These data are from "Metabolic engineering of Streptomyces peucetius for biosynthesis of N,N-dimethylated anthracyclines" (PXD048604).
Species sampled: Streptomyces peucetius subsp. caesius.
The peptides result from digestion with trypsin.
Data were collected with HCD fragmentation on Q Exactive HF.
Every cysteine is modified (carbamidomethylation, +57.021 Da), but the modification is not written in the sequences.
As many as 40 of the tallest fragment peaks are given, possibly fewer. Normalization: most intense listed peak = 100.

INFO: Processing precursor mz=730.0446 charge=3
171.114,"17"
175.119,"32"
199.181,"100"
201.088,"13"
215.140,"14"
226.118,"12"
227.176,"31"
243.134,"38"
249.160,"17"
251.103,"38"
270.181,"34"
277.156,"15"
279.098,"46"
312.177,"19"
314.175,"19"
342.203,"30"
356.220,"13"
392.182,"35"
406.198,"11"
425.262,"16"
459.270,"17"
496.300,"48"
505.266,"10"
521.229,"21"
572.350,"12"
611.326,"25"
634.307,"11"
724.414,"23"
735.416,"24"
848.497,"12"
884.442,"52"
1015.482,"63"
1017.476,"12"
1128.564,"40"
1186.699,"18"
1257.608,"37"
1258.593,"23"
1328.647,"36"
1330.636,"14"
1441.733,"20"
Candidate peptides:
#1 IIDYLELAELMCLDALHR (0.99)
Elemental formula: C97H158N24O29S2
Mass error: +2.4 ppm
Share of listed intensity explained: 77%
Bonds covered: 15 of 17
Precursor neutral mass: 2187.112 Da
Assigned peaks: y1 175.119, y2 312.177, y3 425.262, y4 496.300, y5 611.326, y6 724.414, y7 884.442, y8 1015.482, y9 1128.564, y10 1257.608, y11 1328.647, y12 1441.733, b2 227.176, b3 342.203, b4 505.266, a2 199.181, int(AE) 201.088, int(LE-CO) 215.140, int(LE) 243.134, int(YL-CO) 249.160, int(DY-CO) 251.103, int(YL) 277.156, int(DY) 279.098, int(LEL) 356.220, int(IDY) 392.182, int(YLE) 406.198